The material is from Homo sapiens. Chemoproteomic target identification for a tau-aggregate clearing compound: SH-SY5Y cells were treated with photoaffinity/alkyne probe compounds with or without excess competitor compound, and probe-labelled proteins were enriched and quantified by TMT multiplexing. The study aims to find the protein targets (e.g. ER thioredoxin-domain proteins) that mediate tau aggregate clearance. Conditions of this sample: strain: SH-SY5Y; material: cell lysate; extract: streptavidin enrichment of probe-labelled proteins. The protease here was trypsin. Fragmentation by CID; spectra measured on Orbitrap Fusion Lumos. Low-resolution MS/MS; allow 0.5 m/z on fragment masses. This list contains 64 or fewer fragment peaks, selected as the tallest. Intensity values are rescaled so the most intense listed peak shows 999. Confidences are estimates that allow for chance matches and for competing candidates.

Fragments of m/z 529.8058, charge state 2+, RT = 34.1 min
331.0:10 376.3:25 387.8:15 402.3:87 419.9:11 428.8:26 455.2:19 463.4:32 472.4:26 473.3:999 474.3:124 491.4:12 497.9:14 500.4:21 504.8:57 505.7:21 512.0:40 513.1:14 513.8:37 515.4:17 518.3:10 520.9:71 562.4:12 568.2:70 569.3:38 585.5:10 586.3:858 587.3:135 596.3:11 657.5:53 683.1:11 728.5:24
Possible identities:
#1 DSQAALPK(+229.16), probability 99%
Modifications: a TMT 6/10/11-plex tag on K8 | Precursor error: -0.0 ppm | Intensity explained: 82% | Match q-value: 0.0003 | Protein's organism: Homo sapiens | Precursor neutral mass: 1057.597 Da | Residues whose order the peaks leave open: A5-L6
Labelled peaks: y1 = 376.3; b4 = 402.3; y6++ = 428.8; y7++ = 472.4; y2 or b5 = 473.3; p-H2O++ = 520.9; b6-H2O = 568.2; b6 = 586.3; b6 13C = 587.3; y4 = 657.5; y5 = 728.5